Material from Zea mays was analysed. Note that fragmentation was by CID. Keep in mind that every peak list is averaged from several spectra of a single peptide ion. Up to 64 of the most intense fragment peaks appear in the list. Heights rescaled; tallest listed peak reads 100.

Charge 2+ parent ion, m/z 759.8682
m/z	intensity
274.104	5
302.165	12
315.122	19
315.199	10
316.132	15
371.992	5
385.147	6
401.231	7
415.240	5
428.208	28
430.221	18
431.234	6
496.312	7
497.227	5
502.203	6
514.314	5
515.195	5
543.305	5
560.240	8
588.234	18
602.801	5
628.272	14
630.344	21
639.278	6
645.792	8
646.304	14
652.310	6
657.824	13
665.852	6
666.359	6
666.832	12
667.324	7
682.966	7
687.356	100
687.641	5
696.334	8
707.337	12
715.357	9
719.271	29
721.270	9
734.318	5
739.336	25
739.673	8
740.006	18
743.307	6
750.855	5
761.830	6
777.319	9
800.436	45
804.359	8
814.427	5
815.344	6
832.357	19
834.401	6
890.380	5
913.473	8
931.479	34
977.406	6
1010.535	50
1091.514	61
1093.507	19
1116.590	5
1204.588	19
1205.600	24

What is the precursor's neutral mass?
Applying (m/z − 1.00728) × 2 yields 1517.722 Da.

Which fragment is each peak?
315.199: y3; 430.221: y4; 543.305: y5; 630.344: y6; 687.356: y7; 800.436: y8; 931.479: y9; 1091.514: y10; 1204.588: y11; 602.801: y11 2+; 666.832: y12 2+; 315.122: b3; 428.208: b4; 588.234: b5; 719.271: b6; 832.357: b7; 913.473: y9-H2O; 657.824: y12-H2O 2+; 815.344: b7-NH3; 560.240: a5; 804.359: a7; 750.855: p-H2O 2+; 667.324: y12 2+ isotope; 1205.600: y11 isotope

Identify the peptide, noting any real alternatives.
DAQLC[+57.0215]MIGSLDPAK
Chance of being right: 99%

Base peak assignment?
The ion y7 gives the peak at m/z 687.356; it corresponds to the last 7 residues (GSLDPAK), charge 1+.

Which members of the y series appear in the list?
y3, y4, y5, y6, y7, y8, y9, y10, y11 and y12.

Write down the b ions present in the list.
b3, b4, b5, b6 and b7.